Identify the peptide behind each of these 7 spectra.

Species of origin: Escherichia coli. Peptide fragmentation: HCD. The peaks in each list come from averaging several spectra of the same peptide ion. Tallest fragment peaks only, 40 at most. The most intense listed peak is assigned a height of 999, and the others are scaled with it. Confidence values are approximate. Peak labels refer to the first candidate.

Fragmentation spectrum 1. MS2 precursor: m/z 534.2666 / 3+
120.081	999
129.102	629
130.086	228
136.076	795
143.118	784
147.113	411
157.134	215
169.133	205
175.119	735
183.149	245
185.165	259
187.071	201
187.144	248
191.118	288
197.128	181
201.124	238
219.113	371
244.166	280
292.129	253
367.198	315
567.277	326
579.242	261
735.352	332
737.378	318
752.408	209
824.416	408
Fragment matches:
  147.113 y1
  367.198 y3
  567.277 y5
  737.378 y7
  824.416 y8
  579.242 b5
  129.102 y1-H2O
  130.086 y1-NH3
  136.076 imm(Y)
Candidate peptides:
1. TDYQAVVSGIAEGYK - probable, 90%
PTMs: none
Explained intensity: 38%
Bonds covered: 6 of 14

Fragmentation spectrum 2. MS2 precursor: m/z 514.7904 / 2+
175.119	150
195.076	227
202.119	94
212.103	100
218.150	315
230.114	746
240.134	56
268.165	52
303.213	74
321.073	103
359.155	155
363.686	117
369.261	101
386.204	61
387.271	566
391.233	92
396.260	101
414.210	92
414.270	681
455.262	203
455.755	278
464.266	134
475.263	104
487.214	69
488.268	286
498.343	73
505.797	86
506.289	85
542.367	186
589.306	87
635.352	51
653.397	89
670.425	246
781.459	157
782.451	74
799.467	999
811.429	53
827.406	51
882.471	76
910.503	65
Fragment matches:
  218.150 y2
  414.270 y4
  542.367 y5
  670.425 y6
  799.467 y7
  464.266 y8++
  230.114 b2
  359.155 b3
  487.214 b4
  811.429 b7
  882.471 b8
  396.260 y4-H2O
  653.397 y6-NH3
  781.459 y7-H2O
  391.233 y7-H2O++
  910.503 y8-NH3
  455.262 y8-H2O++
  455.755 y8-NH3++
  212.103 b2-H2O
  202.119 a2
  268.165 int(PVA)
  386.204 int(EQK)
  782.451 y7-H2O isotope
Candidate peptides:
1. TQEQKPVAK - confident, 99%
PTMs: none
Explained intensity: 69%
Bonds covered: 7 of 8

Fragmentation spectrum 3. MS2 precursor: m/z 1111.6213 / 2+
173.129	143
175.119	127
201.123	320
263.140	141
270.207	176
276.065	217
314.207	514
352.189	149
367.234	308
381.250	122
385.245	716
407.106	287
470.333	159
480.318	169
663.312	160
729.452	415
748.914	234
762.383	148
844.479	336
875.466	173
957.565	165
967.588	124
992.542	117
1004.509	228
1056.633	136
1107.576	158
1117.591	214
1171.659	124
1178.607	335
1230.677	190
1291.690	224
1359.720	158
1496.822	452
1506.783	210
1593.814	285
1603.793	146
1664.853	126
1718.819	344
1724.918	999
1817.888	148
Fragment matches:
  729.452 y7
  844.479 y8
  957.565 y9
  1056.633 y10
  1171.659 y11
  1496.822 y14
  748.914 y14++
  1724.918 y16
  201.123 b2
  314.207 b3
  385.245 b4
  367.234 b4-H2O
  480.318 b5-H2O
  173.129 a2
Candidate peptides:
1. TVLALPMPEVDVLN[Deamidated]GGLEILK - confident, 99%
PTMs: deamidation on N14
Explained intensity: 51%
Bonds covered: 10 of 20

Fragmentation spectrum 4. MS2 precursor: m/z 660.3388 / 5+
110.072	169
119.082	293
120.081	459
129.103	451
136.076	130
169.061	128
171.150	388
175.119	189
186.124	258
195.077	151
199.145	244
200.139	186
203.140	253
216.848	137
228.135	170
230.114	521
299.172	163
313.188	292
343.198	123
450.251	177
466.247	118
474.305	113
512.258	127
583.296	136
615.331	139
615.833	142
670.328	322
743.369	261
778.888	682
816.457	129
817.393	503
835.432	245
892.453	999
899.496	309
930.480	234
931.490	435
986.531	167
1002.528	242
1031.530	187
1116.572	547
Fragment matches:
  175.119 y1
  512.258 y4
  583.296 y5
  670.328 y6
  817.393 y7
  930.480 y8
  1031.530 y9
  230.114 b2
  343.198 b3
  313.188 int(QLA)
  110.072 imm(H)
  120.081 imm(F)
  136.076 imm(Y)
Candidate peptides:
1. TQLAIGKPTPLGAHYDGQGVN[Deamidated]FTLFSAHAER - probable, 90%
PTMs: deamidation on N21
Explained intensity: 31%
Bonds covered: 9 of 30

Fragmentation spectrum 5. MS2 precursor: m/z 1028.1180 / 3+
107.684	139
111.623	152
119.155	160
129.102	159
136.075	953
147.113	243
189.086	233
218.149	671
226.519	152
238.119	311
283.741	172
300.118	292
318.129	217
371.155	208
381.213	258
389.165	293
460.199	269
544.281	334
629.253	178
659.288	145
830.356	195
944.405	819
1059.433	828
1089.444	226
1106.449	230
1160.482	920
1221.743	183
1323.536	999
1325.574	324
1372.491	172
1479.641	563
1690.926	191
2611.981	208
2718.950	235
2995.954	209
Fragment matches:
  147.113 y1
  218.149 y2
  381.213 y3
  544.281 y4
  659.288 y5
  830.356 y7
  944.405 y8
  1059.433 y9
  1160.482 y10
  1323.536 y11
  1479.641 y13
  189.086 b2
  318.129 b3
  389.165 b4
  460.199 b5
  1106.449 b12
  129.102 y1-H2O
  300.118 b3-H2O
  371.155 b4-H2O
  1089.444 b12-NH3
  136.075 imm(Y)
Candidate peptides:
1. STEAATDTGGTNPASIEGVYTDNGNDYYAK - confident, 99%
PTMs: none
Explained intensity: 76%
Bonds covered: 16 of 29

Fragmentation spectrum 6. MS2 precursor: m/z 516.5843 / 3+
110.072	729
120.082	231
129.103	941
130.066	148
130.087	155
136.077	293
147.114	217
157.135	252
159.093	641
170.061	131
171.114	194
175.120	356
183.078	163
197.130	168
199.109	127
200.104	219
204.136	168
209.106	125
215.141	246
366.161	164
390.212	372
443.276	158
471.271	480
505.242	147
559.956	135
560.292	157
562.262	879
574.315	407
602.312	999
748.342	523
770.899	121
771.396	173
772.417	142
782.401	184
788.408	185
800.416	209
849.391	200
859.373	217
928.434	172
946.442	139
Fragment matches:
  175.120 y1
  390.212 y3
  505.242 y4
  562.262 y5
  748.342 y6
  849.391 y7
  946.442 y8
  471.271 b5
  602.312 b6
  800.416 b8
  366.161 y6-NH3++
  928.434 y8-H2O
  782.401 b8-H2O
  443.276 a5
  574.315 a6
  772.417 a8
  171.114 int(GL)
  199.109 int(PT)
  159.093 imm(W)
Candidate peptides:
1. SRGGLMPTWGDSQR - confident, 99%
PTMs: none
Explained intensity: 56%
Bonds covered: 8 of 13

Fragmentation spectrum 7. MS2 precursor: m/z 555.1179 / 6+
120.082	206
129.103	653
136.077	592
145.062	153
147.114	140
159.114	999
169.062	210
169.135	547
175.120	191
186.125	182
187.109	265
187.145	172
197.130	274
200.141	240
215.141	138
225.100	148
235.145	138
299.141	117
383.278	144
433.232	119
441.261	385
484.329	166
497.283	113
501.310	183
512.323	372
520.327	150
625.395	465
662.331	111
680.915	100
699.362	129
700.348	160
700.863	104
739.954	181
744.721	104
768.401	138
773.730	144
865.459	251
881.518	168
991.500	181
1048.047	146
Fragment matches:
  175.120 y1
  768.401 y6
  865.459 y7
  433.232 y7++
  497.283 y8++
  991.500 y17++
  1048.047 y18++
  744.721 y19+++
  773.730 y20+++
  187.109 b2
  159.114 a2
  136.077 imm(Y)
Candidate peptides:
1. SVGQIPVYYSHLNTGRPYNADKPNKYTSR - probable, 90%
PTMs: none
Explained intensity: 35%
Bonds covered: 9 of 28